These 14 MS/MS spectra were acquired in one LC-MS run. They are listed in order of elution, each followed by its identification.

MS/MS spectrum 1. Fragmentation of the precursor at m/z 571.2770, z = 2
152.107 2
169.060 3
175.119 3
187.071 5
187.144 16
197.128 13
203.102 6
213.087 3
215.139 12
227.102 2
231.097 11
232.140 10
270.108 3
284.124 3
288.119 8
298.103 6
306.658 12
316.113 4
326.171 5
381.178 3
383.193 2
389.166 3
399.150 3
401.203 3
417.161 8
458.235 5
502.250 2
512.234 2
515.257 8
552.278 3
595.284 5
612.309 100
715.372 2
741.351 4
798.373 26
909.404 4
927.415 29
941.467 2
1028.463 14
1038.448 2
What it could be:
1) ITEGEPGPEGR [0.99]
Modifications: none; Calculated monoisotopic mass: 1140.5411 Da; Explained intensity: 95%; Bond coverage: 9 of 10; Source protein: DNA repair protein RecN (recN, Q5LU51); Order taken from the database: P8-E9
Fragment ions: 169.060 [int. EG-H2O]; 175.119 [y1]; 187.071 [int. EG]; 187.144 [a2]; 197.128 [b2-H2O]; 203.102 [int. TE-CO]; 213.087 [int. TE-H2O]; 215.139 [b2]; 227.102 [int. EP]; 231.097 [int. TE]; 232.140 [y2]; 270.108 [int. TEG-H2O]; 284.124 [int. GEP]; 288.119 [int. TEG]; 298.103 [int. EGE-H2O]; 306.658 [y6^2+]; 316.113 [int. EGE]; 326.171 [b3-H2O]; 381.178 [int. EPGP]; 383.193 [b4-H2O]; 401.203 [b4]; 417.161 [int. TEGE]; 458.235 [y4]; 512.234 [b5-H2O]; 515.257 [y5]; 595.284 [y6-NH3]; 612.309 [y6]; 741.351 [y7]; 798.373 [y8]; 909.404 [y9-H2O]; 927.415 [y9]; 1028.463 [y10]

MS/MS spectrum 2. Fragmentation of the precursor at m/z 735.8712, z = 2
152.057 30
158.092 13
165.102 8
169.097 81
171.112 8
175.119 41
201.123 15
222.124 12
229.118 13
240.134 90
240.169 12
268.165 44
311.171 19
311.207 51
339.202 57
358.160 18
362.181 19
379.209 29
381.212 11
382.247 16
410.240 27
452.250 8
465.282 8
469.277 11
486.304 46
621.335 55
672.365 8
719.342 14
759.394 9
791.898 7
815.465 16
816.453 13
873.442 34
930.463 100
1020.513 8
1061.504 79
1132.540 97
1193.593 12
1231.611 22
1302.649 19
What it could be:
1) APAVAMGGGSGEPITR [0.99]
Modifications: none; Calculated monoisotopic mass: 1469.7297 Da; Explained intensity: 73%; Bond coverage: 10 of 15; Source protein: TRAP transporter, DctM subunit, putative (SPO2571, Q5LQC1); Order taken from the database: A1-P2, G11-E12, P13-T15
Fragment ions: 158.092 [y1-NH3]; 169.097 [b2]; 171.112 [int. AV]; 175.119 [y1]; 222.124 [b3-H2O]; 240.134 [b3]; 268.165 [int. PAV]; 311.207 [a4]; 339.202 [b4]; 382.247 [a5]; 410.240 [b5]; 469.277 [y4-NH3]; 486.304 [y4]; 672.365 [y6]; 759.394 [y7]; 873.442 [y9]; 930.463 [y10]; 1061.504 [y11]; 1132.540 [y12]; 1231.611 [y13]; 1302.649 [y14]

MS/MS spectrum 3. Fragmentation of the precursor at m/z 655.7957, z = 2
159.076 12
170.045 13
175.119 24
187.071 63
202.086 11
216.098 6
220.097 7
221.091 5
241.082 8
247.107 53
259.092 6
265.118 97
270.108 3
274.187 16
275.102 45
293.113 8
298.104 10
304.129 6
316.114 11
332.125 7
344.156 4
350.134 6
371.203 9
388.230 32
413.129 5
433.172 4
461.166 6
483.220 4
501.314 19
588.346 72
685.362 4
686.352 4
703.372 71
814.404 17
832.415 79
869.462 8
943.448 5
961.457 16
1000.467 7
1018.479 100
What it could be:
1) EYGEEDSLNVR [0.99]
Modifications: none; Calculated monoisotopic mass: 1309.5786 Da; Explained intensity: 86%; Bond coverage: 9 of 10; Source protein: Biotin carboxyl carrier protein of acetyl-CoA carboxylase (accB, Q5LUP2); Order taken from the database: E1-Y2
Fragment ions: 159.076 [int. GE-CO]; 175.119 [y1]; 187.071 [int. GE]; 221.091 [int. YG]; 241.082 [int. EE-H2O]; 259.092 [int. EE]; 265.118 [a2]; 274.187 [y2]; 275.102 [b2-H2O]; 293.113 [b2]; 298.104 [int. GEE-H2O]; 316.114 [int. GEE]; 332.125 [b3-H2O]; 350.134 [b3]; 371.203 [y3-NH3]; 388.230 [y3]; 461.166 [b4-H2O]; 501.314 [y4]; 588.346 [y5]; 685.362 [y6-H2O]; 686.352 [y6-NH3]; 703.372 [y6]; 814.404 [y7-H2O]; 832.415 [y7]; 943.448 [y8-H2O]; 961.457 [y8]; 1000.467 [y9-H2O]; 1018.479 [y9]

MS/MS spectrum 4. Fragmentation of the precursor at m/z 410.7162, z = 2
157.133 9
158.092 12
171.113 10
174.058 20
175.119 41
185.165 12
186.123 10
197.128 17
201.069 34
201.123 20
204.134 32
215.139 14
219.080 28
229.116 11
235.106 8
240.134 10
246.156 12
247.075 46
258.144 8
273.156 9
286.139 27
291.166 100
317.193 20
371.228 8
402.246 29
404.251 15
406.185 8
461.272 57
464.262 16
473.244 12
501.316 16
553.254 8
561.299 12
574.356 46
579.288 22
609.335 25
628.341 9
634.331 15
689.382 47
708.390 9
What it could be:
1) MDLGISGK [0.99]
Modifications: none; Calculated monoisotopic mass: 819.4160 Da; Explained intensity: 55%; Bond coverage: 6 of 7; Source protein: Oxidoreductase, short chain dehydrogenase/reductase family (SPO2692, Q5LQ04); Order taken from the database: G7-K8
Fragment ions: 171.113 [int. LG]; 186.123 [y2-H2O]; 201.123 [int. IS]; 204.134 [y2]; 219.080 [a2]; 240.134 [int. GIS-H2O]; 247.075 [b2]; 258.144 [int. GIS]; 273.156 [y3-H2O]; 286.139 [int. DLG]; 291.166 [y3]; 371.228 [int. LGIS]; 404.251 [y4]; 461.272 [y5]; 574.356 [y6]; 689.382 [y7]

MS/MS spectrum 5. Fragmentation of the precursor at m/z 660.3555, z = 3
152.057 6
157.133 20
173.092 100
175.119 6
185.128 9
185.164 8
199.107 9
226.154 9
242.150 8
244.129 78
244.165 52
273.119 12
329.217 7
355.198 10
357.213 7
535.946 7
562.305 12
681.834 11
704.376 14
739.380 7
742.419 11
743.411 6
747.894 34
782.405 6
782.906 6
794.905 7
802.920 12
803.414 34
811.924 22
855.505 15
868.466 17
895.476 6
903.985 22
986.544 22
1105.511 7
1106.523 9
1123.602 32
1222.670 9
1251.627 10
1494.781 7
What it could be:
1) TAALQSGQVHMINRVEPK [0.99]
Modifications: none; Calculated monoisotopic mass: 1978.0418 Da; Explained intensity: 82%; Bond coverage: 11 of 17; Source protein: Peptide/nickel/opine uptake family ABC transporter, periplasmic substrate-binding protein (SPO2995, Q5LP55); Order taken from the database: T1-A2, G7-Q8, N13-E16, P17-K18
Fragment ions: 157.133 [int. AL-CO]; 173.092 [b2]; 185.128 [int. AL]; 226.154 [y2-H2O]; 242.150 [int. LQ]; 244.129 [b3]; 244.165 [y2]; 273.119 [int. QSG]; 329.217 [a4]; 355.198 [y3-H2O]; 357.213 [b4]; 562.305 [y9^2+]; 704.376 [y12^2+]; 742.419 [y6]; 747.894 [y13^2+]; 802.920 [y14-H2O^2+]; 803.414 [y14-NH3^2+]; 811.924 [y14^2+]; 855.505 [y7]; 895.476 [y16-NH3^2+]; 903.985 [y16^2+]; 986.544 [y8]; 1123.602 [y9]; 1222.670 [y10]; 1494.781 [y13]

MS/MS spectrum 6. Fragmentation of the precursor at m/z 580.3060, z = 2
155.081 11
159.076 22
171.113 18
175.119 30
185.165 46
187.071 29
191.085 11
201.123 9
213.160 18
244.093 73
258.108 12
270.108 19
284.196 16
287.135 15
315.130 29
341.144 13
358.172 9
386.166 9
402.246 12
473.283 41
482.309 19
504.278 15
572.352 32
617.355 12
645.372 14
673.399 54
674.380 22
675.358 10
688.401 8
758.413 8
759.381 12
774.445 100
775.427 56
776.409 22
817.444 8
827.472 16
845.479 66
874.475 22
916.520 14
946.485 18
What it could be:
1) GADAATTVANLR [0.99]
Modifications: none; Calculated monoisotopic mass: 1158.5993 Da; Explained intensity: 61%; Bond coverage: 8 of 11; Source protein: Histidine--tRNA ligase (hisS, Q5LVN3); Order taken from the database: G1-D3, N10-L11
Fragment ions: 159.076 [int. AD-CO]; 171.113 [int. VA]; 175.119 [y1]; 187.071 [int. AD]; 201.123 [int. TV]; 244.093 [b3]; 258.108 [int. ADA]; 287.135 [a4]; 315.130 [b4]; 358.172 [a5]; 386.166 [b5]; 402.246 [y3]; 473.283 [y4]; 572.352 [y5]; 673.399 [y6]; 774.445 [y7]; 827.472 [y8-H2O]; 845.479 [y8]; 916.520 [y9]
Probably co-isolated: LVEEALSAAQK, 2+, precursor 579.82. Ions: 213.160 [b2]; 504.278 [y5]; 688.401 [y7]; 817.444 [y8]; 946.485 [y9]

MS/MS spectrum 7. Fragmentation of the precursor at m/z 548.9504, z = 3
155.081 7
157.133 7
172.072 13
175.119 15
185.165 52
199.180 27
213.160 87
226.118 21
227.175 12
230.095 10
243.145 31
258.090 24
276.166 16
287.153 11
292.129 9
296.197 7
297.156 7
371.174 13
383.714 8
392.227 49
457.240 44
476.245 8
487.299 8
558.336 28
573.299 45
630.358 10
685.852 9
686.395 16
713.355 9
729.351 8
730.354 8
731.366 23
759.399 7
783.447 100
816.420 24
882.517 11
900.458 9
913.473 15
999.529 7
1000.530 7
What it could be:
1) LLSVMNQQGTPAETR [0.90]
Modifications: none; Calculated monoisotopic mass: 1643.8301 Da; Explained intensity: 21%; Bond coverage: 6 of 14; Source protein: C4-dicarboxylate transport transcriptional regulatory protein DctD (dctD-1, Q5LS76); Order taken from the database: S3-Q8, G9-T10, A12-E13
Fragment ions: 175.119 [y1]; 199.180 [a2]; 227.175 [b2]; 276.166 [y2]; 287.153 [y5^2+]; 296.197 [b3-H2O]; 476.245 [y4]; 573.299 [y5]; 713.355 [y7-H2O]; 731.366 [y7]

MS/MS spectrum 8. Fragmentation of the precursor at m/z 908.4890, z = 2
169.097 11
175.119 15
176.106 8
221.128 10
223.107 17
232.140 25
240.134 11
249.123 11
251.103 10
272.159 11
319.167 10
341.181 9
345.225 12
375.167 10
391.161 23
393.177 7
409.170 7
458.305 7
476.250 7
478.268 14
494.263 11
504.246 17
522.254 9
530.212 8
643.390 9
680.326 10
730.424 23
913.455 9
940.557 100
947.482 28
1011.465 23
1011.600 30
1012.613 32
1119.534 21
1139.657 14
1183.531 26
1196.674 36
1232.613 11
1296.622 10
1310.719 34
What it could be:
1) FTGSLNGQAPISGQLIGR [0.99]
Modifications: none; Calculated monoisotopic mass: 1814.9639 Da; Explained intensity: 51%; Bond coverage: 13 of 17; Source protein: AsmA-like C-terminal domain-containing protein (SPO2227, Q5LRA2); Order taken from the database: F1-T2, G3-S4, P10-I11, G13-Q14
Fragment ions: 169.097 [int. AP]; 175.119 [y1]; 221.128 [a2]; 232.140 [y2]; 249.123 [b2]; 345.225 [y3]; 375.167 [b4-H2O]; 393.177 [b4]; 458.305 [y4]; 643.390 [y6]; 730.424 [y7]; 940.557 [y9]; 1011.600 [y10]; 1139.657 [y11]; 1196.674 [y12]; 1310.719 [y13]
Probably co-isolated: SYTGLIGDPAYSDAM[Oxidation]IK, 2+, precursor 909.44. Ions: 251.103 [b2]; 409.170 [b4]; 478.268 [y4]; 522.254 [b5]; 680.326 [y6]; 1183.531 [y11]; 1296.622 [y12]

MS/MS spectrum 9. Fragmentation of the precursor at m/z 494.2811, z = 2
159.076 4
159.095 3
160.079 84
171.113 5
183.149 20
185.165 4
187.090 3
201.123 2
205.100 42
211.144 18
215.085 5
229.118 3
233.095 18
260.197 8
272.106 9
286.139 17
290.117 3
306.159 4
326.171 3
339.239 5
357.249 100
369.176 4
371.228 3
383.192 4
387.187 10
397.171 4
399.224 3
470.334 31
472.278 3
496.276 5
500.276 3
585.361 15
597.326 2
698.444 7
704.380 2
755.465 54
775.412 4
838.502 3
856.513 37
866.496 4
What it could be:
1) MTGLDLPIK [0.99]
Modifications: none; Calculated monoisotopic mass: 986.5471 Da; Explained intensity: 76%; Bond coverage: 7 of 8; Source protein: Glycine betaine/proline ABC transporter, periplasmic substrate-binding protein (SPO1131, Q5LUC3); Order taken from the database: I8-K9
Fragment ions: 159.076 [int. TG]; 171.113 [int. GL]; 183.149 [int. LP-CO]; 201.123 [int. LD-CO]; 205.100 [a2]; 211.144 [int. LP]; 215.085 [b2-H2O]; 229.118 [int. LD]; 233.095 [b2]; 260.197 [y2]; 272.106 [b3-H2O]; 286.139 [int. GLD]; 290.117 [b3]; 326.171 [int. DLP]; 339.239 [y3-H2O]; 357.249 [y3]; 387.187 [int. TGLD]; 399.224 [int. GLDL]; 470.334 [y4]; 585.361 [y5]; 698.444 [y6]; 755.465 [y7]; 838.502 [y8-H2O]; 856.513 [y8]

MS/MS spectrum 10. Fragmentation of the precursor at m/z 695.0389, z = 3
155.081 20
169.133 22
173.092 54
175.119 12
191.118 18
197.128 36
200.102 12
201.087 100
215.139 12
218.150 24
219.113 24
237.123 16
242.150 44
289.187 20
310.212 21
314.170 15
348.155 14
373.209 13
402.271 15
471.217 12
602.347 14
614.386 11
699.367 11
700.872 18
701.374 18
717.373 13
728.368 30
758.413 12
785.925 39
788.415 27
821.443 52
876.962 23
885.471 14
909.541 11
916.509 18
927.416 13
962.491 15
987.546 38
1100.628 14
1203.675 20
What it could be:
1) AEIQAGLNDAIAKADAEIAAK [0.99]
Modifications: none; Calculated monoisotopic mass: 2082.0957 Da; Explained intensity: 64%; Bond coverage: 14 of 20; Source protein: ATP synthase subunit b (atpF, Q5LNH1); Order taken from the database: A1-E2, G6-L7, N8-A10, A16-E17, A20-K21
Fragment ions: 173.092 [a2]; 200.102 [int. QA]; 201.087 [b2]; 218.150 [y2]; 242.150 [int. IQ]; 289.187 [y3]; 314.170 [b3]; 402.271 [y4]; 602.347 [y6]; 699.367 [y7-H2O]; 700.872 [y14^2+]; 701.374 [y14^2+ 13C]; 717.373 [y7]; 785.925 [y16^2+]; 788.415 [y8]; 821.443 [y17^2+]; 876.962 [y18-NH3^2+]; 885.471 [y18^2+]; 916.509 [y9]; 987.546 [y10]; 1100.628 [y11]

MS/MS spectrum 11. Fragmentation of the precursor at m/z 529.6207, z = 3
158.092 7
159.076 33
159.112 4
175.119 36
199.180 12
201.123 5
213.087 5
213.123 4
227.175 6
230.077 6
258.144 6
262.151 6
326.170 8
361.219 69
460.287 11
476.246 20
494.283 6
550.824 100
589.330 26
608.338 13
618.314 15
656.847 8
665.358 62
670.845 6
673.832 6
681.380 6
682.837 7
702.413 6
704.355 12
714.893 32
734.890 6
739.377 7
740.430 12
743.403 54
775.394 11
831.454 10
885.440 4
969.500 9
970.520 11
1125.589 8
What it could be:
1) TGVNDIREIIDSVR [0.99]
Modifications: none; Calculated monoisotopic mass: 1585.8424 Da; Explained intensity: 78%; Bond coverage: 12 of 13; Source protein: DNA polymerase III subunit gamma/tau (dnaX, Q5LML3); Order taken from the database: S12-V13
Fragment ions: 158.092 [y1-NH3]; 159.076 [b2]; 175.119 [y1]; 199.180 [int. II-CO]; 227.175 [int. II]; 230.077 [int. ND]; 258.144 [b3]; 361.219 [y3]; 476.246 [y4]; 494.283 [y8^2+]; 550.824 [y9^2+]; 589.330 [y5]; 608.338 [y10^2+]; 656.847 [y11-NH3^2+]; 665.358 [y11^2+]; 702.413 [y6]; 714.893 [y12^2+]; 734.890 [y13-NH3^2+]; 739.377 [b7-NH3]; 743.403 [y13^2+]; 831.454 [y7]; 885.440 [b8]

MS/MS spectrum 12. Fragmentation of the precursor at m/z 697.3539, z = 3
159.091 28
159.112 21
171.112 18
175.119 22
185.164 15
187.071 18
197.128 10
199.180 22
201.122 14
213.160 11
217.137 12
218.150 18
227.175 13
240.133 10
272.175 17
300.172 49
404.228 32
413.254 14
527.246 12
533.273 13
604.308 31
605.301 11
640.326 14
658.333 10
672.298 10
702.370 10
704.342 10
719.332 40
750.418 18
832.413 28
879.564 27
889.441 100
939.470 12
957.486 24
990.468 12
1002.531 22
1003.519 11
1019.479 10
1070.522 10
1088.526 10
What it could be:
1) ILGSEGTLGEMLGLDAEWAK [0.99]
Modifications: none; Calculated monoisotopic mass: 2089.0402 Da; Explained intensity: 60%; Bond coverage: 11 of 19; Source protein: Glutamate/glutamine/aspartate/asparagine ABC transporter, periplasmic substrate-binding protein (SPO0519, Q5LW24); Order taken from the database: G3-T7, L8-E10, A19-K20
Fragment ions: 159.091 [immonium W]; 171.112 [int. LG]; 187.071 [int. EG]; 199.180 [a2]; 201.122 [y2-NH3]; 218.150 [y2]; 227.175 [b2]; 404.228 [y3]; 533.273 [y4]; 604.308 [y5]; 640.326 [b7-H2O]; 658.333 [b7]; 719.332 [y6]; 832.413 [y7]; 889.441 [y8]; 939.470 [b10-H2O]; 957.486 [b10]; 1002.531 [y9]; 1070.522 [b11-H2O]; 1088.526 [b11]

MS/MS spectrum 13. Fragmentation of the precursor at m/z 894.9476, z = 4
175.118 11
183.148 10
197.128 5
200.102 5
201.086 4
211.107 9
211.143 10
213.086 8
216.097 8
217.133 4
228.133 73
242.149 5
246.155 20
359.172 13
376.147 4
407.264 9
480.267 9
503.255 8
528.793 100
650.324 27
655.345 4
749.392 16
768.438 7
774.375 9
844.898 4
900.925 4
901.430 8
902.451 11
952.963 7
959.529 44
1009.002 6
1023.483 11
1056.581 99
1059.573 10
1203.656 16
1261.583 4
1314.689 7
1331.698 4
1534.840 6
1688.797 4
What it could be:
1) VQMPDYTDQAELARVEAQLSQFPPLVFAGEAR [0.90]
Modifications: none; Calculated monoisotopic mass: 3575.7719 Da; Explained intensity: 85%; Bond coverage: 12 of 31; Source protein: Phospho-2-dehydro-3-deoxyheptonate aldolase (SPO1942, Q5LS28); Order taken from the database: V1-Q2, P4-Q18, L19-S20, P24-L25, A28-E30
Fragment ions: 175.118 [y1]; 183.148 [int. PL-CO]; 200.102 [int. QA]; 201.086 [int. AE]; 211.107 [b2-NH3]; 211.143 [int. PL]; 213.086 [int. PD]; 216.097 [int. SQ]; 228.133 [b2]; 242.149 [int. QL]; 246.155 [y2]; 359.172 [b3]; 376.147 [int. PDY]; 407.264 [int. PPLV]; 480.267 [y9^2+]; 503.255 [y5]; 528.793 [y10^2+]; 650.324 [y6]; 749.392 [y7]; 959.529 [y9]; 1023.483 [b18^2+]; 1056.581 [y10]; 1203.656 [y11]; 1314.689 [y12-NH3]; 1331.698 [y12]

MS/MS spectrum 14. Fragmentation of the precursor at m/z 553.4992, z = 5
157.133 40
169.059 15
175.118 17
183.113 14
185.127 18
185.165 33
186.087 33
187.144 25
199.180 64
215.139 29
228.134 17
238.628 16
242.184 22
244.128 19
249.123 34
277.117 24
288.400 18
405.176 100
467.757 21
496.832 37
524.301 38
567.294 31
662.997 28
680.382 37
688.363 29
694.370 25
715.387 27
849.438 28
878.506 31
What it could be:
1) FEQVQGQIDKITDTLLGHEHTLLK [0.90]
Modifications: none; Calculated monoisotopic mass: 2762.4603 Da; Explained intensity: 33%; Bond coverage: 6 of 23; Source protein: Tellurite resistance protein (SPO2986, Q5LP64); Order taken from the database: F1-E2, V4-T12, D13-L15, G17-T21, L22-K24
Fragment ions: 187.144 [y3^2+]; 242.184 [y2-H2O]; 249.123 [a2]; 277.117 [b2]; 405.176 [b3]; 467.757 [y8^2+]; 524.301 [y9^2+]; 694.370 [b12^2+]

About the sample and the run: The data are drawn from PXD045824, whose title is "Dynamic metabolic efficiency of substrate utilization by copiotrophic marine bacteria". Organisms in this study: Alteromonas macleodii and Ruegeria pomeroyi DSS-3. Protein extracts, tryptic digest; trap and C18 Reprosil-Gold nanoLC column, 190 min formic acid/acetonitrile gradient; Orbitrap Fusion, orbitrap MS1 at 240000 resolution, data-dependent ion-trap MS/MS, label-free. Experimental condition: strain: DSS-3; material: cells; medium: glucose + acetate. Cleavage enzyme: trypsin. Mass spectrometer used: Orbitrap Fusion.